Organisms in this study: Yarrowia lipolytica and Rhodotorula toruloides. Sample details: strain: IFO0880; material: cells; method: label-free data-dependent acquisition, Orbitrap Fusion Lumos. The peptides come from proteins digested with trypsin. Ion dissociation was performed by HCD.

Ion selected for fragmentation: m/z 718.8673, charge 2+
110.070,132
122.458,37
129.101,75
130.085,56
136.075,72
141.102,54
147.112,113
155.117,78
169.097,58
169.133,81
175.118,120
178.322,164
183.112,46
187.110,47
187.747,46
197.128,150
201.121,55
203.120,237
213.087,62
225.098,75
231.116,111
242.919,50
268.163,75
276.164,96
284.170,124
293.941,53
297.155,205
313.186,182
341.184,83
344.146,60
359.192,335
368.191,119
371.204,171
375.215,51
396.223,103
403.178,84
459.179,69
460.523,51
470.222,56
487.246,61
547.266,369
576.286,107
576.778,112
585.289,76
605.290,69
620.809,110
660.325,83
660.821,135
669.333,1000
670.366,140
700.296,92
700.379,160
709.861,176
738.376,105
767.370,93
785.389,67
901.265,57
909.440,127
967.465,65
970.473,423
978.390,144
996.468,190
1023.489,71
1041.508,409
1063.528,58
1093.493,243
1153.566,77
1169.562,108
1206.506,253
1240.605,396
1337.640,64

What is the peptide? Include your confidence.
VPAQAGQDWLSHK, 99%

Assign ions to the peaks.
imm. H 110.07; y1-H2O 129.10; y1-NH3 130.09; internal-PA-CO 141.10; y1 147.11; internal-PA 169.10; a2 169.13; internal-LS-H2O 183.11; b2 197.13; internal-LS 201.12; internal-SH 225.10; b3 268.16; y2 284.17; internal-PAQ 297.16; internal-PAQA 368.19; y3 371.20; b4 396.22; y10-H2O(2+) 576.29; y10-NH3(2+) 576.78; y10(2+) 585.29; y11(2+) 620.81; y12-H2O(2+) 660.33; y12-NH3(2+) 660.82; y12(2+) 669.33; y5 670.37; prec-H2O(2+) 709.86; b8 767.37; y6 785.39; y8 970.47; y9-H2O 1023.49; y9 1041.51; b11 1153.57; y10 1169.56; y11 1240.61; y12 1337.64

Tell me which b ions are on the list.
b2, b3, b4, b8 and b11.

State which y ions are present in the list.
y1, y2, y3, y5, y6, y8, y9, y10, y11 and y12.

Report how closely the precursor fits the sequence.
Compared with the calculated m/z (718.8677), the error amounts to -0.5 ppm.